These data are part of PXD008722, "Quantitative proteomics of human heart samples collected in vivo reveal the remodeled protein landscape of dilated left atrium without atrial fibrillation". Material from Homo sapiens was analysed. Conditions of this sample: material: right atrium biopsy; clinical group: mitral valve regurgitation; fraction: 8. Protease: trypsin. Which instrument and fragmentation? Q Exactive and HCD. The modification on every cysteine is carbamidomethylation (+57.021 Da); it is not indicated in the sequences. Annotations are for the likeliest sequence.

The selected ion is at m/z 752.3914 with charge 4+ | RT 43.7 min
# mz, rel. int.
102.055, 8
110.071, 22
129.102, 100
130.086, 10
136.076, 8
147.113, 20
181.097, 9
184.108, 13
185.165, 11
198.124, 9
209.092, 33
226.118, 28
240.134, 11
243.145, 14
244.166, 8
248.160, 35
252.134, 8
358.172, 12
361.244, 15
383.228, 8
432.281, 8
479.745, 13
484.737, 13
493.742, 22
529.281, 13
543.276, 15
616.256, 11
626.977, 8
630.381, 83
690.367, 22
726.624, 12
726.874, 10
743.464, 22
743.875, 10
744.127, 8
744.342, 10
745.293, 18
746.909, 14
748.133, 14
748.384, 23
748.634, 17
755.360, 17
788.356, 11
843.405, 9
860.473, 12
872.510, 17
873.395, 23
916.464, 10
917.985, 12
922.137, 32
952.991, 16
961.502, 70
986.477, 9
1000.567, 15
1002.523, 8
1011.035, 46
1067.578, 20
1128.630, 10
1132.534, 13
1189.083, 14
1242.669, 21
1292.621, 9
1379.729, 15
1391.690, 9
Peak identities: 147.113 y1 | 248.160 y2 | 361.244 y3 | 432.281 y4 | 630.381 y6 | 743.464 y7 | 872.510 y8 | 1000.567 y9 | 1128.630 y10 | 1242.669 y11 | 1379.729 y12 | 690.367 y12++ | 746.909 y13++ | 860.473 y15++ | 917.985 y16++ | 961.502 y17++ | 1011.035 y18++ | 1067.578 y19++ | 922.137 y24+++ | 243.145 b2 | 358.172 b3 | 616.256 b5 | 745.293 b6 | 873.395 b7 | 986.477 b8 | 493.742 b8++ | 543.276 b9++ | 626.977 b16+++ | 1132.534 b19++ | 755.360 b19+++ | 1189.083 b20++ | 129.102 y1-H2O | 130.086 y1-NH3 | 952.991 y17-NH3++ | 1002.523 y18-NH3++ | 226.118 b2-NH3 | 484.737 b8-H2O++ | 748.133 prec-NH3++++ | 383.228 internal LPTA | 102.055 imm(E) | 110.071 imm(H) | 748.384 prec-NH3++++ iso1 | 748.634 prec-NH3++++ iso2
Candidate: NKDEEEKLVSN(+0.98)NILHNQQELPTALTK - high; else NKDEEEKLVSNN(+0.98)ILHNQQELPTALTK - very low
Modifications: deamidation on N11; Explained intensity: 80%; Cleavages seen: 21 of 25; Source protein: Reticulon-4 (RTN4, Q9NQC3); Organism: Homo sapiens; Measured neutral mass: 3005.536 Da; Order not shown by the fragments: N1-K2, N12-I13, P21-T22